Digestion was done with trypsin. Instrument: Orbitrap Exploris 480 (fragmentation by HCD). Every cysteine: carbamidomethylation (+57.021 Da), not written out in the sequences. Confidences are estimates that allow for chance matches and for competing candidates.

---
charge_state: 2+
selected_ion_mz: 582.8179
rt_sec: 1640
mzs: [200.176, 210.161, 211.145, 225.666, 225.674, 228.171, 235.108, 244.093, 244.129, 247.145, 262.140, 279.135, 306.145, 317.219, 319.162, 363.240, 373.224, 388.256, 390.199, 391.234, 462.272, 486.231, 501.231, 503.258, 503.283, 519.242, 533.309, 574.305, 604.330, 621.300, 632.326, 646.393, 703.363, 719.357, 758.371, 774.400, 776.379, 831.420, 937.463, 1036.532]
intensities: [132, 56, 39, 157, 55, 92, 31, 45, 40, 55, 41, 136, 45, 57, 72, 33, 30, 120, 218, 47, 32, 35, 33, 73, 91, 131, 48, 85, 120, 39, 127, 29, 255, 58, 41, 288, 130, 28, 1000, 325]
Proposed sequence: KVYAAIEAGDK (almost certain)
Mods: none | Precursor mass error: +2.2 ppm | Share of listed intensity explained: 73% | Backbone bonds with an ion: 9 of 10 | Order taken from the database: D10-K11
Fragment matches: 262.140 is y2, 319.162 is y3, 390.199 is y4, 519.242 is y5, 632.326 is y6, 703.363 is y7, 774.400 is y8, 937.463 is y9, 1036.532 is y10, 228.171 is b2, 391.234 is b3, 462.272 is b4, 533.309 is b5, 646.393 is b6, 244.129 is y2-H2O, 501.231 is y5-H2O, 210.161 is b2-H2O, 211.145 is b2-NH3, 373.224 is b3-H2O, 200.176 is a2, 363.240 is a3, 574.305 is precursor-NH3^2, 235.108 is int(YA), 244.093 is int(AGD), 306.145 is int(YAA)